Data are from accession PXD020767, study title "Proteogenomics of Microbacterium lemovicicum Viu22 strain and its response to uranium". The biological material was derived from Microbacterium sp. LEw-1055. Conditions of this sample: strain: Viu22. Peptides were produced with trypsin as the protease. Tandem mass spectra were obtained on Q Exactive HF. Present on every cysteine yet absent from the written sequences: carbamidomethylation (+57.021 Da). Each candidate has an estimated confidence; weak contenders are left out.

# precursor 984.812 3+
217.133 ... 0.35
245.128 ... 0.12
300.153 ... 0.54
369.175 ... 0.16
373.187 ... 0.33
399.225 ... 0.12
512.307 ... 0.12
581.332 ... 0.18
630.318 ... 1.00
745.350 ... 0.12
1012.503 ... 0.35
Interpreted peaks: 630.32 [y6], 745.35 [y7], 1012.50 [y10], 300.15 [b3], 399.23 [b4], 512.31 [b5], 581.33 [b6-H2O], 217.13 [int. PF-CO], 245.13 [int. PF], 373.19 [int. PFQ]
Leading candidate: DAIVLSLPFQPVCQPDCPGLDPATGER (prob. 60%)
Neutral mass: 2951.414 Da